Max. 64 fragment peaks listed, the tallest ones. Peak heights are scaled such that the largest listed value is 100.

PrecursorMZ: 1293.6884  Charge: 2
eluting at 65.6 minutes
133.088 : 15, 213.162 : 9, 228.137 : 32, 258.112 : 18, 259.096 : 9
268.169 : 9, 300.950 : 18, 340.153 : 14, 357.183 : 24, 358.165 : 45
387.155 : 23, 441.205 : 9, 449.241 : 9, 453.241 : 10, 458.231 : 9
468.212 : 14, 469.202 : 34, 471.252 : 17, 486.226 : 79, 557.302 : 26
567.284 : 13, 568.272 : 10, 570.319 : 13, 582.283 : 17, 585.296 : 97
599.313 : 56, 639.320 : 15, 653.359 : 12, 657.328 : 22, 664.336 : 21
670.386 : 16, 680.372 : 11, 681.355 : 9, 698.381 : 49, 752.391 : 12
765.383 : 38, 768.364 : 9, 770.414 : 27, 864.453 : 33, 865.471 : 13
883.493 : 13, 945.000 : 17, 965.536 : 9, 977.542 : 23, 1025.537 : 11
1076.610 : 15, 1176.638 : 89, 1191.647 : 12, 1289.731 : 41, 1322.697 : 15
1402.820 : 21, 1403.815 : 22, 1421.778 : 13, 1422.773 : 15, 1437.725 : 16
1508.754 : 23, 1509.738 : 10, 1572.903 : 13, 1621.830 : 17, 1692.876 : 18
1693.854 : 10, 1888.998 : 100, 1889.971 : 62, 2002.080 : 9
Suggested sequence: VQEEVIPVALADMDVIVTSQTGSGK
Certainty: near certain
Mods: none
Calculated mass: 2585.3258 Da
Precursor error: +14.1 ppm
Share of listed intensity explained: 60%
Bond coverage: 15 of 24
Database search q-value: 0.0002
Protein: ATP-dependent RNA helicase DbpA (dbpA, A0AAW9K190)
Peak annotations: 213.16 VI internal, 228.14 b2, 258.11 QE internal, 259.10 EE internal, 268.17 PVA internal, 340.15 b3-NH3, 357.18 b3, 358.17 EEV internal, 387.16 QEE internal, 449.24 y5, 458.23 a4, 468.21 b4-H2O, 469.20 b4-NH3, 471.25 EEVI internal, 486.23 b4, 557.30 a5, 567.28 b5-H2O, 568.27 b5-NH3, 585.30 b5, 664.34 y7, 670.39 a6, 680.37 b6-H2O, 681.36 b6-NH3, 698.38 b6, 765.38 y8, 864.45 y9, 945.00 y19^2+, 965.54 b9, 977.54 y10, 1076.61 y11, 1191.65 y12, 1508.75 y15, 1621.83 y16, 1692.88 y17, 1889.00 y19, 2002.08 y20

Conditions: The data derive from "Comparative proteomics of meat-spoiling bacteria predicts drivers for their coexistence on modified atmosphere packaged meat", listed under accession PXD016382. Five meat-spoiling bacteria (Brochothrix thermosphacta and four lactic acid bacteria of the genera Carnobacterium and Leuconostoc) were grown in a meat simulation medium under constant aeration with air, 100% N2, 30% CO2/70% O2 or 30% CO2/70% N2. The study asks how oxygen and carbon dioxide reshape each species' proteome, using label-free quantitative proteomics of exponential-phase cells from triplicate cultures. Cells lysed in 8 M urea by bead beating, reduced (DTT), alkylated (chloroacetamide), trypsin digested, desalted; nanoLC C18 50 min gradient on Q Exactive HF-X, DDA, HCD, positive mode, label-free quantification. Experimental condition: material: bacterial cells; medium: meat simulation medium; time: exponential growth phase. Digestion enzyme: trypsin. The peptide ions were fragmented by HCD; the mass spectrometer was Q Exactive HF-X.